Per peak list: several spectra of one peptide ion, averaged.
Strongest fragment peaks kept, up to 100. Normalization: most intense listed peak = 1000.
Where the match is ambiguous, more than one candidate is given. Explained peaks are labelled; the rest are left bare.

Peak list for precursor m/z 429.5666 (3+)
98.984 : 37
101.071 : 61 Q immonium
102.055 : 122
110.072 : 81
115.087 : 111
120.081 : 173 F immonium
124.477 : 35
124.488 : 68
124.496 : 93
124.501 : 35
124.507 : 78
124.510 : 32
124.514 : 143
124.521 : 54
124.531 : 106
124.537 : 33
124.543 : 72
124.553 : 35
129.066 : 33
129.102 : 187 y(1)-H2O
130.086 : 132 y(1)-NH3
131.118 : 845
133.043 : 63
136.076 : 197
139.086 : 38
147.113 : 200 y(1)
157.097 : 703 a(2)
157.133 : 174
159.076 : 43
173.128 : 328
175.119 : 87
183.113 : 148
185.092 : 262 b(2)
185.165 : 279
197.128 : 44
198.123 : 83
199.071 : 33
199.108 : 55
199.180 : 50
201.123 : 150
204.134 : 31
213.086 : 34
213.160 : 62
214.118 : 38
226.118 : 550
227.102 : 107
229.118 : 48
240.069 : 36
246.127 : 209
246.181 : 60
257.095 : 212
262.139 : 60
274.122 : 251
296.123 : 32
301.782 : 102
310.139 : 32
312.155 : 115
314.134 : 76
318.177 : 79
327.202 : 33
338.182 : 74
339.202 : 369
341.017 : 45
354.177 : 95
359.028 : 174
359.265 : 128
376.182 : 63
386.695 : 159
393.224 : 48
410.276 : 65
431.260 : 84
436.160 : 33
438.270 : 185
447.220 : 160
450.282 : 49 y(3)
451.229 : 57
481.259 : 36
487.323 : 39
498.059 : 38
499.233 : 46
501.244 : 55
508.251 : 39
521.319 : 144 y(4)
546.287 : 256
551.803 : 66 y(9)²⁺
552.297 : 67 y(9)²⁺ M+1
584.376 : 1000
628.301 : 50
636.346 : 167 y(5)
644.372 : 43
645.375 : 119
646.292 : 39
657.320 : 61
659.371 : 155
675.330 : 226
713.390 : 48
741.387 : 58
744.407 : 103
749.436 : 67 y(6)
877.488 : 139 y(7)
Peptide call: SPPQQIDAFRK
Est. probability: 0.99
Not ruled out: none in contention
PTMs: none
Theoretical neutral mass: 1285.6779 Da
Explained intensity: 19%
Residues whose order the peaks leave open: S1-P2, P3-Q4, F9-R10

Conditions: The sample was prepared from Escherichia coli. Precursors were fragmented using HCD.